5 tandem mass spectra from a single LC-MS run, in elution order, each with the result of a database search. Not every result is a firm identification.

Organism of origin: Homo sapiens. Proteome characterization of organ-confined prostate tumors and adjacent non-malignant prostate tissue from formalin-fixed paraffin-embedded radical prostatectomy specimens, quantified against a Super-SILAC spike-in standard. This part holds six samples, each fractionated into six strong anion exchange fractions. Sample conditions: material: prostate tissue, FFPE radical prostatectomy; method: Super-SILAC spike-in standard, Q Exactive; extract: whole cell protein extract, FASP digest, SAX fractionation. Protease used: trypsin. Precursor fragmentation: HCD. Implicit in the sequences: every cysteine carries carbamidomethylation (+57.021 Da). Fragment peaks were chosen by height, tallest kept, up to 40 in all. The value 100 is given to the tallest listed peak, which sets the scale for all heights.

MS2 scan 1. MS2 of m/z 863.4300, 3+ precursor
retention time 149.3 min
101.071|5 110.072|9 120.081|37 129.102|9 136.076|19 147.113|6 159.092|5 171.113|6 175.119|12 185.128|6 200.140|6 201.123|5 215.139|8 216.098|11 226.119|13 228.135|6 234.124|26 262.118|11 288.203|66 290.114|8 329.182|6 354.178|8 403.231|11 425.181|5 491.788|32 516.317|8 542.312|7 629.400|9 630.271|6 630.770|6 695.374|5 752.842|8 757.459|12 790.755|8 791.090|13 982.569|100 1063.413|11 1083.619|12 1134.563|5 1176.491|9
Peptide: NFYNEHEEITNLTPQQLIDLR selected as M+1
Assignment confidence: good
Monoisotopic mass: 2586.2714 Da
Peak assignments: Q immonium = 101.071 | H immonium = 110.072 | F immonium = 120.081 | Y immonium = 136.076 | y1 = 175.119 | int NL-28 = 200.140 | int IT = 215.139 | int TN = 216.098 | int PQ = 226.119 | int NL = 228.135 | a2 = 234.124 | b2 = 262.118 | y2 = 288.203 | int ITN = 329.182 | int PQQ = 354.178 | y3 = 403.231 | b3 = 425.181 | y8^2 = 491.788 | y4 = 516.317 | y9^2 = 542.312 | y5 = 629.400 | b10-18^2 = 630.271 | b10-18^2+i = 630.770 | int PQQLID = 695.374 | b12^2 = 752.842 | y6 = 757.459 | y8 = 982.569 | b8 = 1063.413 | y9 = 1083.619 | b9 = 1176.491

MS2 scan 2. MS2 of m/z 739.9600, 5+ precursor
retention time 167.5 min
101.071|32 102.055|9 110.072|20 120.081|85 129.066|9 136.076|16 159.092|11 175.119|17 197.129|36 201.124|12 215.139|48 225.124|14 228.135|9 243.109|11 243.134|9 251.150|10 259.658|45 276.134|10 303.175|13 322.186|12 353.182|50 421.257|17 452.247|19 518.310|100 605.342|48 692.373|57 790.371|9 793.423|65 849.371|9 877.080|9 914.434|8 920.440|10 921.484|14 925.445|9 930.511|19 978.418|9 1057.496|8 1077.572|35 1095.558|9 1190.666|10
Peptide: ELQVLHIDFLNQDN[Deamidated]AVSHHTWEFQTSSPVFR
Assignment confidence: speculative
Other possibilities: ELQVLHIDFLN[Deamidated]QDNAVSHHTWEFQTSSPVFR (speculative); ELQVLHIDFLNQ[Deamidated]DNAVSHHTWEFQTSSPVFR (speculative); ELQVLHIDFLNQDNAVSHHTWEFQTSSPVFR selected as M+1 (speculative)
Peak assignments for the first candidate: Q immonium = 101.071 | a1 = 102.055 | H immonium = 110.072 | F immonium = 120.081 | W immonium = 159.092 | y1 = 175.119 | int PV = 197.129 | a2 = 215.139 | b2-18 = 225.124 | int QV = 228.135 | int NQ = 243.109 | b2 = 243.134 | int LH = 251.150 | y4^2 = 259.658 | int FQ = 276.134 | y5^2 = 303.175 | y2 = 322.186 | b3-18 = 353.182 | y3 = 421.257 | b4-18 = 452.247 | y4 = 518.310 | y5 = 605.342 | y6 = 692.373 | y7 = 793.423 | y15-18^2 = 914.434 | y8 = 921.484 | b8-18 = 930.511 | y18-17^2 = 1057.496 | b9-18 = 1077.572 | b10-18 = 1190.666

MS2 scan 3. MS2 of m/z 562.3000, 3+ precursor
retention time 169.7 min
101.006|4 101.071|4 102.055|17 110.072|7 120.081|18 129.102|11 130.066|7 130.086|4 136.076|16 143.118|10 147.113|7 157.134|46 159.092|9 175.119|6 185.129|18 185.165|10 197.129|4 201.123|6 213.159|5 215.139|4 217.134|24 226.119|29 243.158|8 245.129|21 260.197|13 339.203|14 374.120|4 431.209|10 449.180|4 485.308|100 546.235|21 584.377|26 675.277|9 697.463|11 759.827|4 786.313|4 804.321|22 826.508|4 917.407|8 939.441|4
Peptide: ALPFWN[Deamidated]EEIVPQIK
Assignment confidence: good
Other possibilities: ALPFWNEEIVPQIK selected as M+1 (speculative)
Either deamidation, or the instrument picked a heavier isotope.
Monoisotopic mass: 1683.8872 Da
Peak assignments for the first candidate: Q immonium = 101.071 | E immonium = 102.055 | F immonium = 120.081 | y1-18 = 129.102 | y1-17 = 130.086 | y1 = 147.113 | a2 = 157.134 | W immonium = 159.092 | b2 = 185.129 | int IV-28 = 185.165 | int VP = 197.129 | int IV = 213.159 | int PF-28 = 217.134 | int PQ = 226.119 | y4^2 = 243.158 | int PF = 245.129 | y2 = 260.197 | int PQI = 339.203 | int N[Deamidated]EE = 374.120 | int PFW = 431.209 | int FWN[Deamidated] = 449.180 | y4 = 485.308 | int PFWN[Deamidated] = 546.235 | y5 = 584.377 | int PFWN[Deamidated]E = 675.277 | y6 = 697.463 | int PFWN[Deamidated]EE = 804.321 | y7 = 826.508

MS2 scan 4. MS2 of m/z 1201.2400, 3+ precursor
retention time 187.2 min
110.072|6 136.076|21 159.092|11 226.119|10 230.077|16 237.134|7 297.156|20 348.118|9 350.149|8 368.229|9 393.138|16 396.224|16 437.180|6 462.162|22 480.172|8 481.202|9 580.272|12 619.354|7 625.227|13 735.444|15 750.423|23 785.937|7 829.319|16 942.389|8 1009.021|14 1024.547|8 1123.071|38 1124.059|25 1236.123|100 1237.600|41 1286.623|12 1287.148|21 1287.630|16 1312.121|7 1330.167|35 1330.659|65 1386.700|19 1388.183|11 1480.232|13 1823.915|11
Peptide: NDYSYWLSTPEPMPMSMAPITGENIRPFISR selected as M+1
Assignment confidence: good
Monoisotopic mass: 3599.6887 Da
Peak assignments: Y immonium = 136.076 | W immonium = 159.092 | b2 = 230.077 | int YW = 350.149 | b3 = 393.138 | int SYW = 437.180 | b4-18 = 462.162 | b4 = 480.172 | y5 = 619.354 | b5-18 = 625.227 | y13^2 = 750.423 | y14^2 = 785.937 | b6 = 829.319 | b7 = 942.389 | y18^2 = 1009.021 | y20^2 = 1123.071 | y22^2 = 1236.123 | y23^2 = 1286.623 | y24^2 = 1330.167 | y24^2+i = 1330.659 | y25^2 = 1386.700

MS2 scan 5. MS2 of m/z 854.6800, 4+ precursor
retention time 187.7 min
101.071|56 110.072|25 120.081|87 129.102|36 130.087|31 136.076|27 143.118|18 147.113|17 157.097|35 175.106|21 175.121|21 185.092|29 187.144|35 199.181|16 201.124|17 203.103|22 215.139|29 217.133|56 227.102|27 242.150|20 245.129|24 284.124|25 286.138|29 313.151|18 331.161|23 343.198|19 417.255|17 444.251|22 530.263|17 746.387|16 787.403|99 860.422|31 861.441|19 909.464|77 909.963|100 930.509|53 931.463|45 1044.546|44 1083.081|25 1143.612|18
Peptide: TTQLIEMLHADMNVPFPEGFVIANDVDNKR selected as M+1
Assignment confidence: good
Monoisotopic mass: 3413.6748 Da
Peak assignments: Q immonium = 101.071 | H immonium = 110.072 | F immonium = 120.081 | a2 = 175.106 | y1 = 175.121 | b2-18 = 185.092 | b2 = 203.103 | int PF-28 = 217.133 | int PE = 227.102 | int QL = 242.150 | int PF = 245.129 | int PEG = 284.124 | b3-18 = 313.151 | b3 = 331.161 | int TQL = 343.198 | y3 = 417.255 | b4 = 444.251 | int PEGFV = 530.263 | y6 = 746.387 | y14^2 = 787.403 | y7 = 860.422 | y16^2 = 909.464 | y16^2+i = 909.963 | y8 = 931.463 | y9 = 1044.546 | y10 = 1143.612